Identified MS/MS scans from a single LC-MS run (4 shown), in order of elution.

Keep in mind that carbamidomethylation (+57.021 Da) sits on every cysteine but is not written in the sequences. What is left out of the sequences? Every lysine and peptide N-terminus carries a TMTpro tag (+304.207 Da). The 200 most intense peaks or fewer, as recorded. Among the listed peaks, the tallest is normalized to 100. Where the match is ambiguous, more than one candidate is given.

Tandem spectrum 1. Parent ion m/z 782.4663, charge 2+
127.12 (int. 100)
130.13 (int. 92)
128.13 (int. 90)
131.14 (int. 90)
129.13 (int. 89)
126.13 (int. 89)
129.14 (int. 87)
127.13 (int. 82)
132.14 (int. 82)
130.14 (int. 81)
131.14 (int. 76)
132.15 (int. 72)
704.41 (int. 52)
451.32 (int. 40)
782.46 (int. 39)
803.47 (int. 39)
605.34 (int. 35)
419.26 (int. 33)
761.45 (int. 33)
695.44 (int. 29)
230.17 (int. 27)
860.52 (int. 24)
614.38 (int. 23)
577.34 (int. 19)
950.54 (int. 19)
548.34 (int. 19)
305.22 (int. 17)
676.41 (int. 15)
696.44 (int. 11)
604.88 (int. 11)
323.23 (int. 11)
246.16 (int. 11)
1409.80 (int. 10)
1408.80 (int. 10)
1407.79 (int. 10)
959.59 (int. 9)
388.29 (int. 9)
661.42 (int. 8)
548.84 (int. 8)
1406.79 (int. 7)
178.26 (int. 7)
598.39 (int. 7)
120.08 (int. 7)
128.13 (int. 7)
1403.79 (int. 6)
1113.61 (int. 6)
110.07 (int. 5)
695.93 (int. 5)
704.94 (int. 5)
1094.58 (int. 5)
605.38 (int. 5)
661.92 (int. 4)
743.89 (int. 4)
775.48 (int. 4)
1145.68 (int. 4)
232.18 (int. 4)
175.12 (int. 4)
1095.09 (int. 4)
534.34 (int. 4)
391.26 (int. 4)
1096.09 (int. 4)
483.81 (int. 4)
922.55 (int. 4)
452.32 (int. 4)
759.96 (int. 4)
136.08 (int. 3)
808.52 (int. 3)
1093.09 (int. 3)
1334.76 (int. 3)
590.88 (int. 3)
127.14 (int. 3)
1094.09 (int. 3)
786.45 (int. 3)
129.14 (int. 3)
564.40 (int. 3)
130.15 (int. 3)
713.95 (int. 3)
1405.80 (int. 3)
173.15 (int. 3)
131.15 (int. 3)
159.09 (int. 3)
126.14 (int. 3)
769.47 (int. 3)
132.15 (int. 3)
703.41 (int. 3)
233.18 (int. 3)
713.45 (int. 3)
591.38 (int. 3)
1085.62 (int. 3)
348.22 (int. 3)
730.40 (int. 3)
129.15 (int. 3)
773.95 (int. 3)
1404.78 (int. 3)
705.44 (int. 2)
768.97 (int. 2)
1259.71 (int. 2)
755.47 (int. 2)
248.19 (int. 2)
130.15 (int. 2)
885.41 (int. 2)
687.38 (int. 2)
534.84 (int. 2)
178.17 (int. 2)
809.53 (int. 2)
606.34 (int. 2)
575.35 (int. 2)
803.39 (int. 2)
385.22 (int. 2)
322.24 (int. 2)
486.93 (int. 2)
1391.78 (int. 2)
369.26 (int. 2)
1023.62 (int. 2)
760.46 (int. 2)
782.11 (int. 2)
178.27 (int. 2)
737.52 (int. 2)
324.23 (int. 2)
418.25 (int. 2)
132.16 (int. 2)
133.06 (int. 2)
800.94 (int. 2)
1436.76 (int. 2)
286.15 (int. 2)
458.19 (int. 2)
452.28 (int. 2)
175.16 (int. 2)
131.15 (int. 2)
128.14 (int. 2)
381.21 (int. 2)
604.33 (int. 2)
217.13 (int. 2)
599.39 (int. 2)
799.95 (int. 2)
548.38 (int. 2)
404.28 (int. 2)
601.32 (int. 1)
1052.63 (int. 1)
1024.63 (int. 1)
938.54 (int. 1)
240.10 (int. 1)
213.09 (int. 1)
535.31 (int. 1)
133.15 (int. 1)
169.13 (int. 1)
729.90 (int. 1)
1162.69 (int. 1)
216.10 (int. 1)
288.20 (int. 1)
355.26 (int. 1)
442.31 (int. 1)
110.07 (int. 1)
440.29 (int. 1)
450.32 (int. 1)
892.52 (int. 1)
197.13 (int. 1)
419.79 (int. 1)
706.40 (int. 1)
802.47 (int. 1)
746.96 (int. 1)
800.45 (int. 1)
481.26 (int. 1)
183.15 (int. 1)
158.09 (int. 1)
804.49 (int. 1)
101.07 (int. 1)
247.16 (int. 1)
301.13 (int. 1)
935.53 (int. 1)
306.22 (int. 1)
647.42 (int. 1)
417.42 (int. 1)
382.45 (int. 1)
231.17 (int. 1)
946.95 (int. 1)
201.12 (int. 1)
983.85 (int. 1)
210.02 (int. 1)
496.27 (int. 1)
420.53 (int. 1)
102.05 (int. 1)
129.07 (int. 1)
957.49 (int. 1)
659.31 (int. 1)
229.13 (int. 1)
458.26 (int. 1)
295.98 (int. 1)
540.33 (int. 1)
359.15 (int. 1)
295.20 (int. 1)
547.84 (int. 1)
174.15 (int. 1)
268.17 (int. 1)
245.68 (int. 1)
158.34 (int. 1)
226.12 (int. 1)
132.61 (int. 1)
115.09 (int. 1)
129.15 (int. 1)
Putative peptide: NWVVFYK
Confidence in the match: 0.99
Elemental formula: C65[13C]14H116N12[15N]4O16
Error: +4.7 ppm
Bonds covered: 6 of 6
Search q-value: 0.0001
Precursor neutral mass: 1562.918 Da
Order taken from the database: none
Annotation: 120.08 (imm(F)); 126.13 (reporter ion); 126.14 (reporter ion); 127.12 (reporter ion); 127.13 (reporter ion); 127.14 (reporter ion); 128.13 (reporter ion); 128.13 (reporter ion); 128.14 (reporter ion); 129.13 (reporter ion); 129.14 (reporter ion); 129.14 (reporter ion); 129.15 (reporter ion); 130.13 (reporter ion); 130.14 (reporter ion); 130.15 (reporter ion); 131.14 (reporter ion); 131.14 (reporter ion); 131.15 (reporter ion); 132.14 (reporter ion); 132.15 (reporter ion); 132.15 (reporter ion); 133.15 (reporter ion); 136.08 (imm(Y)); 159.09 (imm(W)); 286.15 (int(WV)); 305.22 (tag ion); 306.22 (tag ion iso1); 385.22 (int(WVV)); 391.26 (a(1)); 419.26 (b(1)); 451.32 (y(1)); 452.32 (y(1) iso1); 577.34 (a(2)); 605.34 (b(2)); 606.34 (b(2) iso1); 614.38 (y(2)); 676.41 (a(3)); 687.38 (b(3)-NH3); 704.41 (b(3)); 761.45 (y(3)); 773.95 (p-NH3^2+); 775.48 (a(4)); 782.46 (p^2+); 786.45 (b(4)-NH3); 803.47 (b(4)); 804.49 (b(4) iso1); 860.52 (y(4)); 922.55 (a(5)); 950.54 (b(5)); 959.59 (y(5)); 1085.62 (a(6)); 1113.61 (b(6))

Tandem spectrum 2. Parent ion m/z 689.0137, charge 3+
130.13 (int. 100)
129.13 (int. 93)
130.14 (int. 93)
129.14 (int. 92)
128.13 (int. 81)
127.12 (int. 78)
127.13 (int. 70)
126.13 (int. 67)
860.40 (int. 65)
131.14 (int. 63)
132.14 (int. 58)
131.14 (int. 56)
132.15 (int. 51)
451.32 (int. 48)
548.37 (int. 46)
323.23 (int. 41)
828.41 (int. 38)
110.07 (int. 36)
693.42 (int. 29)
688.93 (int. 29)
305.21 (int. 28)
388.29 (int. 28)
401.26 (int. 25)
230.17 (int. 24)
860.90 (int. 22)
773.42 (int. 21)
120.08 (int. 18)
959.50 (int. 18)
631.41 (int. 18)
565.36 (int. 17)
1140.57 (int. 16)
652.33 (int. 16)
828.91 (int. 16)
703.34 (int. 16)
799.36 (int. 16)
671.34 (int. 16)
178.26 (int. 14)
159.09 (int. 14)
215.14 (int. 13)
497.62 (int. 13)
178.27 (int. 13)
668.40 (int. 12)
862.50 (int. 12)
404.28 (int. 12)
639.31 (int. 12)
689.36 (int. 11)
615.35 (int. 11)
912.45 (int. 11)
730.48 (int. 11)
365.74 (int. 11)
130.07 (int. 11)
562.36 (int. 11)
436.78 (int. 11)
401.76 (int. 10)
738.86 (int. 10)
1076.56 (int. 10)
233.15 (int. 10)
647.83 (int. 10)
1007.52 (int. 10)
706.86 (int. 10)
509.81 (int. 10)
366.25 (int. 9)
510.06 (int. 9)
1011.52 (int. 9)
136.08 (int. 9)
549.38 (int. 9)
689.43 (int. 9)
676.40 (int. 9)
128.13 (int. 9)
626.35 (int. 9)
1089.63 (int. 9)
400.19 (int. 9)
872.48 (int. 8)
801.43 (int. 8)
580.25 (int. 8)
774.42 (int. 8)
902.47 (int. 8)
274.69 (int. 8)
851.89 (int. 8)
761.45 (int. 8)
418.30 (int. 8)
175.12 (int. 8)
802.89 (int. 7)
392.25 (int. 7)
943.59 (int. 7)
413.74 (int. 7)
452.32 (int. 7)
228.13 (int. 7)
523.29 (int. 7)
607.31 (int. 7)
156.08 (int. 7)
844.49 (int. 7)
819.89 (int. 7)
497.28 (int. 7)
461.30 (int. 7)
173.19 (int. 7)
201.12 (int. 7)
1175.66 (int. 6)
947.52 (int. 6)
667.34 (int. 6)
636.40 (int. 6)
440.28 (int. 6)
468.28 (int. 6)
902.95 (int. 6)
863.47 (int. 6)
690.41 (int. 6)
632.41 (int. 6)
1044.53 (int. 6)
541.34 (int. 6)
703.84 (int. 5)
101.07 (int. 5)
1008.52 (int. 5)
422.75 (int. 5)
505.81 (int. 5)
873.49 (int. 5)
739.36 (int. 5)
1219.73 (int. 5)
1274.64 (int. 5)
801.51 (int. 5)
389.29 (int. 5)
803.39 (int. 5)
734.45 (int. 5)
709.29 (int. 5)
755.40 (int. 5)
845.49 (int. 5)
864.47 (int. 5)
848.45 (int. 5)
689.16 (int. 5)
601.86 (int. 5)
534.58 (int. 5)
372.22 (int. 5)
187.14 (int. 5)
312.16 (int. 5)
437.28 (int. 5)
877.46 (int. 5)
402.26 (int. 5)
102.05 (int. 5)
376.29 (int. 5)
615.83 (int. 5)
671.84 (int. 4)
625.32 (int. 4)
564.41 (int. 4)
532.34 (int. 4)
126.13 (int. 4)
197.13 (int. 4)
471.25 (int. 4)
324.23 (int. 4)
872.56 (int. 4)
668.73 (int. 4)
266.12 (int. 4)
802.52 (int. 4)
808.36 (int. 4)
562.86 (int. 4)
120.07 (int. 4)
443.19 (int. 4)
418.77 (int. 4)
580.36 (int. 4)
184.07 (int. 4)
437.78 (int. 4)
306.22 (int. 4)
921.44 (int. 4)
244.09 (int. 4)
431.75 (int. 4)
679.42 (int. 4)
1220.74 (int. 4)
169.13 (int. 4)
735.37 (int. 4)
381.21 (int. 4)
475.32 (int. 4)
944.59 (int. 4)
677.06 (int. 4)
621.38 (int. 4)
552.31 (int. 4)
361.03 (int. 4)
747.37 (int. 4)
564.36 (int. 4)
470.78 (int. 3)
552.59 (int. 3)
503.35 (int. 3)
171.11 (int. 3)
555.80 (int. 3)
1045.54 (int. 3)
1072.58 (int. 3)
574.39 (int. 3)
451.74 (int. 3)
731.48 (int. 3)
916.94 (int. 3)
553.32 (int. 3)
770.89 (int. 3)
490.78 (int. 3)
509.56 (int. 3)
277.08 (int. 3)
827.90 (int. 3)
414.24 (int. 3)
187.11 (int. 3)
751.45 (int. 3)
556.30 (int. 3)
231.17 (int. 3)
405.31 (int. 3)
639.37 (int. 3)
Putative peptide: SMEM[+15.9949]LVEHQAQDILT
Confidence in the match: 0.99
Elemental formula: C81[13C]7H146N20[15N]2O30S2
Error: +0.0 ppm
Bonds covered: 14 of 14
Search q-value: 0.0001
Precursor neutral mass: 2064.019 Da
Order taken from the database: none
Annotation: 101.07 (imm(Q)); 102.05 (y(1)-H2O); 110.07 (imm(H)); 120.07 (y(1)); 126.13 (reporter ion); 126.13 (reporter ion); 127.12 (reporter ion); 127.13 (reporter ion); 128.13 (reporter ion); 128.13 (reporter ion); 129.13 (reporter ion); 129.14 (reporter ion); 130.13 (reporter ion); 130.14 (reporter ion); 131.14 (reporter ion); 131.14 (reporter ion); 132.14 (reporter ion); 132.15 (reporter ion); 215.14 (y(2)-H2O); 233.15 (y(2)); 305.21 (tag ion); 306.22 (tag ion iso1); 392.25 (b(1)); 443.19 (int(QAQD)); 523.29 (b(2)); 639.31 (b(8)^2+); 652.33 (b(3)); 703.34 (b(9)^2+); 703.84 (b(9)^2+ iso1); 735.37 (b(4)-CH4SO); 738.86 (b(10)^2+); 739.36 (b(10)^2+ iso1); 799.36 (b(4)); 802.89 (b(11)^2+); 803.39 (b(11)^2+ iso1); 848.45 (b(5)-CH4SO); 851.89 (b(12)-NH3^2+); 860.40 (b(12)^2+); 860.90 (b(12)^2+ iso1); 912.45 (b(5)); 916.94 (b(13)^2+); 947.52 (b(6)-CH4SO); 1011.52 (b(6)); 1076.56 (b(7)-CH4SO); 1140.57 (b(7))
Likely also present: YFWTGLSDVQNK/3 at m/z 689.38, with 451.32 (y(1)); 565.36 (y(2)); 615.35 (b(2)); 693.42 (y(3)); 801.43 (b(3)); 902.47 (b(4)); 959.50 (b(5)); 1072.58 (b(6)); 1274.64 (b(8))

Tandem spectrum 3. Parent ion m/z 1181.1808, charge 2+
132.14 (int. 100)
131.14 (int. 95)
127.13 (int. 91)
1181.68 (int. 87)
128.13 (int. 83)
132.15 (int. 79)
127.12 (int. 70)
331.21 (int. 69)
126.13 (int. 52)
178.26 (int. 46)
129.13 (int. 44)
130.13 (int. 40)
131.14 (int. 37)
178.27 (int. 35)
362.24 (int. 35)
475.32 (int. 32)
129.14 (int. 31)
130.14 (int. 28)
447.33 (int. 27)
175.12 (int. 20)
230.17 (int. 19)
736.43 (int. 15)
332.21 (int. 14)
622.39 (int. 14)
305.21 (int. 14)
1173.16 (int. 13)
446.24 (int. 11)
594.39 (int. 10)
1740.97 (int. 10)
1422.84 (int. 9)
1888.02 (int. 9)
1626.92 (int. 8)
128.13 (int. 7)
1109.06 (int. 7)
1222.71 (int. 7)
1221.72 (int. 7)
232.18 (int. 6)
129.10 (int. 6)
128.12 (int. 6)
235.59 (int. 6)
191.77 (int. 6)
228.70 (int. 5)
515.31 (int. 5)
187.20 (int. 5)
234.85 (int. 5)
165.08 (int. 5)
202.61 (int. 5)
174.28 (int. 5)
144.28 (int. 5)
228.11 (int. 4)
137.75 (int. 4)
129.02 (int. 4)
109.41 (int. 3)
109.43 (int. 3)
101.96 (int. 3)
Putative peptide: GIFNGFSITLKEDGVR
Confidence in the match: 0.99
Elemental formula: C95[13C]14H175N23[15N]4O30
Error: +5.1 ppm
Bonds covered: 8 of 15
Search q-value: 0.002
Precursor neutral mass: 2360.347 Da
Order taken from the database: G5-I8, T9-E12, G14-V15
Annotation: 126.13 (reporter ion); 127.12 (reporter ion); 127.13 (reporter ion); 128.12 (reporter ion); 128.13 (reporter ion); 128.13 (reporter ion); 129.13 (reporter ion); 129.14 (reporter ion); 130.13 (reporter ion); 130.14 (reporter ion); 131.14 (reporter ion); 131.14 (reporter ion); 132.14 (reporter ion); 132.15 (reporter ion); 175.12 (y(1)); 305.21 (tag ion); 331.21 (y(3)); 332.21 (y(3) iso1); 362.24 (b(1)); 446.24 (y(4)); 447.33 (a(2)); 475.32 (b(2)); 594.39 (a(3)); 622.39 (b(3)); 736.43 (b(4)); 1221.72 (y(8)); 1222.71 (y(8) iso1)

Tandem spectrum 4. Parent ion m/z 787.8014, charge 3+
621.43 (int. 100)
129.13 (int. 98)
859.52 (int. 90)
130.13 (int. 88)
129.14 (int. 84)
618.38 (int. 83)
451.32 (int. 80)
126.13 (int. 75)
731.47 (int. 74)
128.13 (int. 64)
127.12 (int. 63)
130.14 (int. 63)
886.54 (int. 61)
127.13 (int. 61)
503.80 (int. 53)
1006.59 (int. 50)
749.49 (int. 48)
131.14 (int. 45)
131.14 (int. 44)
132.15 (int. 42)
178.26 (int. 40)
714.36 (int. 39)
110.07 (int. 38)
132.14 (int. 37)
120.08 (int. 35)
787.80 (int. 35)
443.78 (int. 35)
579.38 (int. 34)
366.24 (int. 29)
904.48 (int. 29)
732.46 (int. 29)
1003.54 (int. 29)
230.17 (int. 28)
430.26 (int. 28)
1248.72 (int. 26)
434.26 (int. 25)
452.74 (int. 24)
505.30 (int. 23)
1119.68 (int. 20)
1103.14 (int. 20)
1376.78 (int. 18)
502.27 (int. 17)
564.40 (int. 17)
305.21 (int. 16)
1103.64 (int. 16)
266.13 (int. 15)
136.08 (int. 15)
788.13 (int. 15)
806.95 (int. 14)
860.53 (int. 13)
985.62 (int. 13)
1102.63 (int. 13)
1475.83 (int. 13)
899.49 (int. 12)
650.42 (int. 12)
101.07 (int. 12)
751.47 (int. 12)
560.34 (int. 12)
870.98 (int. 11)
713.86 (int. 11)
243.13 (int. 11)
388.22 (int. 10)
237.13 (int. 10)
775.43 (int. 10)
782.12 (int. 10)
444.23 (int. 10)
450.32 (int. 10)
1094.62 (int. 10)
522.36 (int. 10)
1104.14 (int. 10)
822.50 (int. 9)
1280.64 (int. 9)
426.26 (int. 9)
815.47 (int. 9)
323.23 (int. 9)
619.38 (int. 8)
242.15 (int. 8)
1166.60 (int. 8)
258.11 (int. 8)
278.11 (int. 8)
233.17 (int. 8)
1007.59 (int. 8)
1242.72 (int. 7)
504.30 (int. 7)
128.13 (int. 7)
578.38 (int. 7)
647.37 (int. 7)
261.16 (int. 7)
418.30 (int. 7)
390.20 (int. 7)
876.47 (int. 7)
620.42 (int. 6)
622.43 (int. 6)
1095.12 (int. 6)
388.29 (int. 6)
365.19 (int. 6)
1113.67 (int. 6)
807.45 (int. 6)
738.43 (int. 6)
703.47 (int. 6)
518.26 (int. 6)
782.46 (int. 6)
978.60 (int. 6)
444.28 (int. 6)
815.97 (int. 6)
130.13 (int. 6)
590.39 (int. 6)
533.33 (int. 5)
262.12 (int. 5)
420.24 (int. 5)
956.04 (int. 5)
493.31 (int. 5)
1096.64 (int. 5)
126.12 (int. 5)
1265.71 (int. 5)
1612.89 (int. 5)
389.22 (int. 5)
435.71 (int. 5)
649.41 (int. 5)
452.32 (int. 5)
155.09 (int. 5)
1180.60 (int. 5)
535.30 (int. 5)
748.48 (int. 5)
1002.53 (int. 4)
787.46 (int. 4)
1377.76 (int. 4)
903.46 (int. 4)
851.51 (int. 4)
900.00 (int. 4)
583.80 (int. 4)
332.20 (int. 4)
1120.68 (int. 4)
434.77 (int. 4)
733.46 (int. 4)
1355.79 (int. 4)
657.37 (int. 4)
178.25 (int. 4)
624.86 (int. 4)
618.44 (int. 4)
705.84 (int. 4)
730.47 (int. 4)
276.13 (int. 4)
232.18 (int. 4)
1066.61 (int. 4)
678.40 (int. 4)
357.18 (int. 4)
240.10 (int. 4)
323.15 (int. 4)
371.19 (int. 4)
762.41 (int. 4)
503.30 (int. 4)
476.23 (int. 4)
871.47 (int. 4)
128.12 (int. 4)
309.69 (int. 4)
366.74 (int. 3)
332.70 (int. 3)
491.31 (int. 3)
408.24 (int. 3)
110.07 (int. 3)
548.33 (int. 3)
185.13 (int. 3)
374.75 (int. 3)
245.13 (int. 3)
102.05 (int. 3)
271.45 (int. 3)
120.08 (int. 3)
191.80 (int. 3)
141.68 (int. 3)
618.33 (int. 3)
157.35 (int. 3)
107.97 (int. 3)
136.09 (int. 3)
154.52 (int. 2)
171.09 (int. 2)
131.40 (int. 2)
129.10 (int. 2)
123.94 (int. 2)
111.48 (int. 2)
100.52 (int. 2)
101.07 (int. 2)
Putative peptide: EALIQFLEQVHQGIK
Confidence in the match: 0.99
Elemental formula: C96[13C]14H179N23[15N]4O29
Error: +4.7 ppm
Bonds covered: 14 of 14
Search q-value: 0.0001
Precursor neutral mass: 2360.382 Da
Order taken from the database: none
Annotation: 101.07 (imm(Q)); 102.05 (imm(E)); 110.07 (imm(H)); 120.08 (imm(F)); 126.12 (reporter ion); 126.13 (reporter ion); 127.12 (reporter ion); 127.13 (reporter ion); 128.12 (reporter ion); 128.13 (reporter ion); 128.13 (reporter ion); 129.13 (reporter ion); 129.14 (reporter ion); 130.13 (reporter ion); 130.13 (reporter ion); 130.14 (reporter ion); 131.14 (reporter ion); 131.14 (reporter ion); 132.14 (reporter ion); 132.15 (reporter ion); 185.13 (int(AL)); 233.17 (int(FL-CO)); 237.13 (int(VH)); 240.10 (int(EQ-H2O)); 242.15 (int(IQ)); 243.13 (int(LE)); 258.11 (int(EQ)); 261.16 (int(FL)); 266.13 (int(HQ)); 276.13 (int(QF)); 305.21 (tag ion); 323.15 (int(HQG)); 357.18 (int(EQV)); 365.19 (int(QVH)); 371.19 (int(LEQ)); 389.22 (int(IQF)); 390.20 (int(FLE)); 434.26 (b(1)); 443.78 (y(5)^2+); 444.28 (y(5)^2+ iso1); 451.32 (y(1)); 452.32 (y(1) iso1); 493.31 (y(6)^2+); 505.30 (b(2)); 518.26 (int(QFLE)); 564.40 (y(2)); 590.39 (a(3)); 618.38 (b(3)); 619.38 (b(3) iso1); 621.43 (y(3)); 622.43 (y(3) iso1); 678.40 (y(9)^2+); 703.47 (a(4)); 731.47 (b(4)); 749.49 (y(4)); 782.12 (p-NH3^3+); 782.46 (p-NH3^3+ iso1); 787.80 (p^3+); 788.13 (p^3+ iso1); 806.95 (b(11)^2+); 807.45 (b(11)^2+ iso1); 859.52 (b(5)); 860.53 (b(5) iso1); 870.98 (b(12)^2+); 886.54 (y(5)); 899.49 (b(13)^2+); 956.04 (b(14)^2+); 978.60 (a(6)); 985.62 (y(6)); 1006.59 (b(6)); 1007.59 (b(6) iso1); 1096.64 (y(7)-NH3); 1113.67 (y(7)); 1119.68 (b(7)); 1120.68 (b(7) iso1); 1242.72 (y(8)); 1248.72 (b(8)); 1355.79 (y(9)); 1376.78 (b(9)); 1475.83 (b(10)); 1612.89 (b(11))
Likely also present: DINQEVYNFLATAGAK/3 at m/z 788.10, with 522.36 (y(2)); 533.33 (b(2)); 579.38 (y(3)); 647.37 (b(3)); 650.42 (y(4)); 751.47 (y(5)); 775.43 (b(4)); 822.50 (y(6)); 904.48 (b(5)); 1003.54 (b(6)); 1166.60 (b(7)); 1280.64 (b(8))

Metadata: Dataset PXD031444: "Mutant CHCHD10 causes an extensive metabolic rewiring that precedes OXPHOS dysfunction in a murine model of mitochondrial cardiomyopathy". The sample comes from Mus musculus. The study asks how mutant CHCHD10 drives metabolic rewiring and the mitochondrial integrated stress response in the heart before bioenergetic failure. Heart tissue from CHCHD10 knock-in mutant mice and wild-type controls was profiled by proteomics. The sample: material: heart. Proteolysis was carried out with trypsin. Which instrument and fragmentation? Orbitrap Fusion Lumos and HCD.